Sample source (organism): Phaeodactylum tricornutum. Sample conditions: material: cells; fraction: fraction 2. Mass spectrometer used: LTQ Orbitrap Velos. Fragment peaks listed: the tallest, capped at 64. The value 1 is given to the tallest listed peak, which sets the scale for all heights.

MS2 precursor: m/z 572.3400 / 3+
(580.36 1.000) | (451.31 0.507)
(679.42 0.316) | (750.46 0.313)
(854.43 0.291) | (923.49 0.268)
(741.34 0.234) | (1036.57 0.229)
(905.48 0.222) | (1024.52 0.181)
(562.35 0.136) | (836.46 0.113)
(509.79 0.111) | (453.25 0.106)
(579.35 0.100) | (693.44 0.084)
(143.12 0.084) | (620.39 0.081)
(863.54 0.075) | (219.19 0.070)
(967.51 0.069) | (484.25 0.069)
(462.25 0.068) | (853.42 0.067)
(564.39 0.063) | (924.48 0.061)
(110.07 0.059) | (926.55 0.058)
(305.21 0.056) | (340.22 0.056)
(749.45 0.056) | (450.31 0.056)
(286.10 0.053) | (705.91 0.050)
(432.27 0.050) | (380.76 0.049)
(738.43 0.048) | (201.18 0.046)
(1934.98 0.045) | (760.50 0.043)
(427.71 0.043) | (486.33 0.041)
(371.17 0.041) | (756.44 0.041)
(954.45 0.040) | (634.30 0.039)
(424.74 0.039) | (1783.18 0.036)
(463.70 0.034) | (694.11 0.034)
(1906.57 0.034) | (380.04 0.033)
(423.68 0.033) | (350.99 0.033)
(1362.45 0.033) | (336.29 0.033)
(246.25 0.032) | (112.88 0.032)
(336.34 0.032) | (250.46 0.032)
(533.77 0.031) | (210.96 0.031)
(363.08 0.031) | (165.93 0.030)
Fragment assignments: 305.21 = cleaved tag | 432.27 = y5^2 | 451.31 = y1 | 562.35 = y2-H2O | 580.36 = y2 | 693.44 = y3 | 750.46 = y4 | 863.54 = y5
Putative peptide: (itraq8)-LYPSSIGLEK(itraq8)
ID confidence: confident
Next best: -
Molecular formula: C65[13C]14H131N17[15N]2O22; Monoisotopic mass: 1714.0126 Da; Error: -8.4 ppm; Intensity explained: 34%; Neutral mass: 1713.998 Da; Order not shown by the fragments: L1-S5